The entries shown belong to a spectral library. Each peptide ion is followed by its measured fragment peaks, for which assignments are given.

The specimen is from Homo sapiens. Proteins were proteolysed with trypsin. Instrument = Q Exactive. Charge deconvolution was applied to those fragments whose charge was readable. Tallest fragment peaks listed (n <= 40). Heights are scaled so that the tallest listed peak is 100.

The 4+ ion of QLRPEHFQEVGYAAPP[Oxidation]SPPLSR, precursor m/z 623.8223
173.092	5	?
175.119	5	y1
185.165	6	?
205.086	6	?
211.108	5	int PP[Oxidation]
239.095	9	?
275.208	6	?
295.102	5	?
298.139	5	int PP[Oxidation]S
338.146	7	?
472.289	11	y4
504.775	5	y10(2+)
510.261	6	b8-NH3(2+)
562.298	5	?
569.339	29	y5
569.350	19	?
574.285	5	b9-H2O(2+)
574.779	8	b9-NH3(2+)
652.823	8	b11-NH3(2+)
655.074	7	?
656.373	7	y6
699.324	5	?
761.401	7	b6
769.420	100	y7
809.453	13	?
866.472	89	y8
908.478	7	b7
1036.534	23	b8
1165.573	57	b9
1236.643	9	a10
1264.644	27	b10
1321.665	90	b11
1456.731	25	y14
1484.727	36	b12
1555.765	32	b13
1626.793	8	b14
1722.825	12	?
1836.876	11	?
2488.998	35	?
2731.356	12	?
Match probability: 0.90

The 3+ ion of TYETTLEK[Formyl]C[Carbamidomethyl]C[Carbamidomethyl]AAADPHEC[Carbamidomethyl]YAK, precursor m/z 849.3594
185.092	4	?
204.085	4	?
210.026	3	?
218.149	3	y2
237.123	100	a2
265.119	40	b2
284.172	3	?
286.139	5	int EK[Formyl]
293.114	4	int YE
314.135	4	?
317.129	3	int K[Formyl]C[Carbamidomethyl]
376.150	4	b3-H2O
381.212	5	y3
394.163	5	b3
399.222	7	int LEK[Formyl]
404.175	5	y6(2+)
427.219	6	?
452.702	17	y7(2+)
541.243	15	y4
560.232	4	?
578.250	4	b5-H2O
587.276	3	?
639.341	4	?
670.285	6	y5
807.352	4	y6
854.857	4	y14(2+)
904.396	92	y7
905.917	3	?
919.372	5	y15(2+)
1019.419	7	y8
1026.430	4	y17(2+)
1090.460	17	y9
1110.526	3	?
1161.497	15	y10
1195.557	4	?
1196.574	5	?
1232.528	4	y11
1392.567	13	y12
1414.601	5	?
1552.595	5	y13
Match probability: 0.90